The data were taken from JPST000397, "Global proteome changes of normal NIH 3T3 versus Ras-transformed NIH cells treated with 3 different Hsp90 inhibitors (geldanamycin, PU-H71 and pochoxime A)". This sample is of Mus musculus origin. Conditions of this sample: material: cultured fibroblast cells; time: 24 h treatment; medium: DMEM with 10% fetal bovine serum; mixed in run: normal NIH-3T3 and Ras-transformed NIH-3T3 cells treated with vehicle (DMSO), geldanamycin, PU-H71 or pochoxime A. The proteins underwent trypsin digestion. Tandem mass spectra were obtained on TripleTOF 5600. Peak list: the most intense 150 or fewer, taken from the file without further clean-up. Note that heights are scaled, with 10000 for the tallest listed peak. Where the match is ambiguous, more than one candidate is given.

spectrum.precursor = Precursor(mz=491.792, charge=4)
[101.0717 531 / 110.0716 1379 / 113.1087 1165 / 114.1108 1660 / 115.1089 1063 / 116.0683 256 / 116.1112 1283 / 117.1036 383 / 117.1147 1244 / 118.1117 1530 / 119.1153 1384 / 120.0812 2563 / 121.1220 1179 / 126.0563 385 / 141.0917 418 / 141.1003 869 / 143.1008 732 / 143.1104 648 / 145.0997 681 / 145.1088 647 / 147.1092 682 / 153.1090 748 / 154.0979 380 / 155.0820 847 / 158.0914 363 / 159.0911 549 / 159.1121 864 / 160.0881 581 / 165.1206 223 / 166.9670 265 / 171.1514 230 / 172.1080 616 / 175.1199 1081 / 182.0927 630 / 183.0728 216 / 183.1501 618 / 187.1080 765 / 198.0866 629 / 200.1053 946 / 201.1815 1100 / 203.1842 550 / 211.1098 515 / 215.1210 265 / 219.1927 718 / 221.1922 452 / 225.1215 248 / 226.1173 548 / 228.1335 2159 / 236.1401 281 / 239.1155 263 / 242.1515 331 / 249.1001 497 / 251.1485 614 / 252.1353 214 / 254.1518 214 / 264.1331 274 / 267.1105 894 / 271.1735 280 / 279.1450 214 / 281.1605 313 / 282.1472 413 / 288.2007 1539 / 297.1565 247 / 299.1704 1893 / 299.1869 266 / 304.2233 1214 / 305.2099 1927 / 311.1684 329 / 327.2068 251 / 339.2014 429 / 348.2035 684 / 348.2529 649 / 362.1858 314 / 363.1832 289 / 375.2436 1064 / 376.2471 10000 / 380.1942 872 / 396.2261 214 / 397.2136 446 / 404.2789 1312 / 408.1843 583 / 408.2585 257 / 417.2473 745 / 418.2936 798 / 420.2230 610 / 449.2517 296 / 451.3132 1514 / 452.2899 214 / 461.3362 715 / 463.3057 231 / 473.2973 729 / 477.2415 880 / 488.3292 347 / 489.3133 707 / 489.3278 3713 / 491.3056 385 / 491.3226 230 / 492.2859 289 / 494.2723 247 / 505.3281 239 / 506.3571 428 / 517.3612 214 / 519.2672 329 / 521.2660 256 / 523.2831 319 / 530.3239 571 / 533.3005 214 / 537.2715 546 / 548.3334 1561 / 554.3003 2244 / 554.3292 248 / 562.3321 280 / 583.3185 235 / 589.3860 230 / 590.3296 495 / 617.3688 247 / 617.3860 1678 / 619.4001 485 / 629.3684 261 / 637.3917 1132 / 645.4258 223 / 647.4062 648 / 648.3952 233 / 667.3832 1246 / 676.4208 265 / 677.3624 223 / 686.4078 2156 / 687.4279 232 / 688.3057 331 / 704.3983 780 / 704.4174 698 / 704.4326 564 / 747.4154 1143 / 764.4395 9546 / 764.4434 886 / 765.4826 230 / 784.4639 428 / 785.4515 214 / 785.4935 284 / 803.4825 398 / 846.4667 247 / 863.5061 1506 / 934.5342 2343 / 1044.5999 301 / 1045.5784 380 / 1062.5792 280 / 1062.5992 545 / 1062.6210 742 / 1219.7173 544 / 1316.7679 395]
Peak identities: 175.1199 -> y(1) +R | 288.2007 -> y(2) +L | 417.2473 -> y(3) +E | 554.3003 -> y(4) +H | 667.3832 -> y(5) +L | 764.4395 -> y(6) +P | 863.5061 -> y(7) +V | 934.5342 -> y(8) +A | 1062.5992 -> y(9) +Q | 376.2471 -> b(1) +[iTRAQ8plex]-A | 489.3278 -> b(2) +L | 617.3860 -> b(3) +Q | 704.4174 -> b(4) +S | 803.4825 -> b(5) +V | 158.0914 -> y(1)-NH3 | 271.1735 -> y(2)-NH3 | 537.2715 -> y(4)-NH3 | 747.4154 -> y(6)-NH3 | 846.4667 -> y(7)-NH3 | 1044.5999 -> y(9)-H2O | 1045.5784 -> y(9)-NH3 | 523.2831 -> y(9)-NH3++ | 686.4078 -> b(4)-H2O | 348.2529 -> a(1) | 461.3362 -> a(2) | 589.3860 -> a(3) | 676.4208 -> a(4) | 159.1121 -> internal-SV-CO | 187.1080 -> internal-SV | 228.1335 -> internal-VQ | 251.1485 -> internal-LH | 299.1704 -> internal-VQA | 477.2415 -> internal-PLHE | 590.3296 -> internal-PLHEL | 101.0717 -> imm. Q | 110.0716 -> imm. H | 305.2099 -> cleaved tag | 113.1087 -> tag reporter | 114.1108 -> tag reporter | 115.1089 -> tag reporter | 116.1112 -> tag reporter | 117.1036 -> tag reporter | 117.1147 -> tag reporter | 118.1117 -> tag reporter | 119.1153 -> tag reporter | 121.1220 -> tag reporter
Top candidate: [iTRAQ8plex]-ALQSVVQAVPLHELR
Conf.: 99%
Theoretical neutral mass: 1963.1521 Da
Matched intensity: 56%
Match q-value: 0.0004
Species: Mus musculus